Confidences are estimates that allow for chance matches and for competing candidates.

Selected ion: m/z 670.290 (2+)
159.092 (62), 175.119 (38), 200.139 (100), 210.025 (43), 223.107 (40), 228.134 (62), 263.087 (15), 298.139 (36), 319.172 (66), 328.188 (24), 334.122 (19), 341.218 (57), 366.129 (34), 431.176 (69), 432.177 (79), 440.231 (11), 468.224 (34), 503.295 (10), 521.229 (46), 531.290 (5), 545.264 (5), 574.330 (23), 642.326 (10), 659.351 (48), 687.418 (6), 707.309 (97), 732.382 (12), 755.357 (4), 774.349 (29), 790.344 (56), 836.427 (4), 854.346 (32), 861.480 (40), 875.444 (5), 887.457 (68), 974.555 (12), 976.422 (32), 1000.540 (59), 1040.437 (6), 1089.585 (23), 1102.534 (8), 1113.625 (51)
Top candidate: EGLWM[Oxidation]WSDGSR
Match confidence: 0.99
Modifications: oxidation on M5
Formula: C58H82N16O19S
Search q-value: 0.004
What each peak is: 159.09 -> immonium W | 175.12 -> y1 | 319.17 -> y3 | 468.22 -> b4-H2O | 521.23 -> y5 | 707.31 -> y6 | 790.34 -> y7-CH4SO | 854.35 -> y7 | 976.42 -> y8-CH4SO

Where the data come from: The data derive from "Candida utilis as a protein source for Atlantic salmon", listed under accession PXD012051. The sample analysed here came from Salmo salar. Sample conditions: material: blood plasma. The digesting enzyme was trypsin. MS instrument: Q Exactive.